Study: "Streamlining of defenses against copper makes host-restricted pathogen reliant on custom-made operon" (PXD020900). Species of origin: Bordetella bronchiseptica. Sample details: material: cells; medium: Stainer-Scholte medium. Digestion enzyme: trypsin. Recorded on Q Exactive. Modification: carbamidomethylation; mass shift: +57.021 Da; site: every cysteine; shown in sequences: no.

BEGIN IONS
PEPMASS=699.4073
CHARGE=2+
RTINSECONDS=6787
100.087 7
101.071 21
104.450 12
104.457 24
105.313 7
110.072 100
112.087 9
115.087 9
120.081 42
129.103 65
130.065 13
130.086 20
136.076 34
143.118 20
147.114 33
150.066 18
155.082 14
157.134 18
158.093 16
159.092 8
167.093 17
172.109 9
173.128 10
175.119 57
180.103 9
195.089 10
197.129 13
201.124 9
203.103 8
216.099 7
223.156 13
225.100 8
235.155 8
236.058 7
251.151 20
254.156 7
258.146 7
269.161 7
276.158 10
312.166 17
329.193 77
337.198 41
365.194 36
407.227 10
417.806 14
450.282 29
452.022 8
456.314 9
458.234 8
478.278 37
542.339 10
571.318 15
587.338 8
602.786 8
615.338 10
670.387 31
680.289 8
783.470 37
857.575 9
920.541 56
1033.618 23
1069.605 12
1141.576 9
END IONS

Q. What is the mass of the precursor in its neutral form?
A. 1396.800 Da, found by subtracting 1.00728 from the m/z and multiplying the difference by 2.

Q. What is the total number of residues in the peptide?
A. The peptide has 13 residues.

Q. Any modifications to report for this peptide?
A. No modification to report.

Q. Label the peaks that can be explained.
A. imm(H) (110.072), imm(R-NH3) (112.087), a2 (143.118), int. PG (155.082), y1-NH3 (158.093), int. GH-CO (167.093), y1 (175.119), int. GH (195.089), int. HL-CO (223.156), int. HL (251.151), y3-NH3 (312.166), y3 (329.193), a4 (337.198), b4 (365.194), a5 (450.282), y4 (458.234), b5 (478.278), y5 (571.318), a6 (587.338), b6 (615.338), y6 (670.387), y7 (783.470), y8 (920.541), y9 (1033.618), b10 (1069.605)

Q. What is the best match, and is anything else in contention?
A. GLGHLHIVLEPGR 99%

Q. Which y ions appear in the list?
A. y1, y3, y4, y5, y6, y7, y8 and y9.

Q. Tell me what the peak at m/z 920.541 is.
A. Peak at m/z 920.541, assigned y8: the last 8 residues (HIVLEPGR), charge 1+.

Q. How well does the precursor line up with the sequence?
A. The calculated m/z equals 699.4042; accordingly, the error equals +4.4 ppm.

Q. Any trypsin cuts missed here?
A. No.